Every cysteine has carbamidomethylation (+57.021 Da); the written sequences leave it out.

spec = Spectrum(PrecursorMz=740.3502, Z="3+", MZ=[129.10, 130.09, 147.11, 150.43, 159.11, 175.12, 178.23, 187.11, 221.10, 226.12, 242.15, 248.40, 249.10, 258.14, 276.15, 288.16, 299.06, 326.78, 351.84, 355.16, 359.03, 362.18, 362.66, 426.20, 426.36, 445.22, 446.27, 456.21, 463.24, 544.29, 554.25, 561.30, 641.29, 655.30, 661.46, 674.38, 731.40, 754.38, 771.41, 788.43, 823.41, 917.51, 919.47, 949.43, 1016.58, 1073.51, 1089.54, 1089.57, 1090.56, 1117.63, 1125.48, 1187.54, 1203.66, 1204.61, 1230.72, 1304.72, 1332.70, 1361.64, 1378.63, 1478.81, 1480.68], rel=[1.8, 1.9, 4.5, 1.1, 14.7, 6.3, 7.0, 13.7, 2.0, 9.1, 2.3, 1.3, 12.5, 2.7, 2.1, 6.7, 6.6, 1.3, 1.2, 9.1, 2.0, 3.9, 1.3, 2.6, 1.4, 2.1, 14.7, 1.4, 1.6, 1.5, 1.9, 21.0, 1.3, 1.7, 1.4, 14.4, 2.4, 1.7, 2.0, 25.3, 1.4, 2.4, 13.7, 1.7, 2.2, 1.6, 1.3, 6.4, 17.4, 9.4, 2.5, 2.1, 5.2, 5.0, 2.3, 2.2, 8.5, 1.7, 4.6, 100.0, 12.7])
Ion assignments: 159.11 (a2) | 175.12 (y1) | 187.11 (b2) | 288.16 (b3) | 355.16 (PQE internal) | 426.20 (PQEA internal) | 446.27 (y4) | 456.21 (TPQE internal) | 554.25 (PQEAQ internal) | 561.30 (y5) | 641.29 (PQEAQS internal) | 674.38 (y6) | 771.41 (y7-NH3) | 788.43 (y7) | 919.47 (y8) | 1073.51 (y10-NH3) | 1187.54 (y11-NH3) | 1378.63 (y13)
Sequences that fit:
#1 SVTPQEAQSSNGNMNLDSAIR, 90%
Modifications: none
Mass error: +0.2 ppm
Matched intensity: 38%
Backbone bonds with an ion: 9 of 20
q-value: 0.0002
Protein: mRNA-decapping enzyme 1A (LOC113499084, A0A7E5W3M3)
Taxon: Trichoplusia ni

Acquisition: Species in the dataset: Spodoptera frugiperda and Trichoplusia ni. Protease: trypsin. Processing: isotope clusters collapsed and converted to charge 1; other peaks left as measured.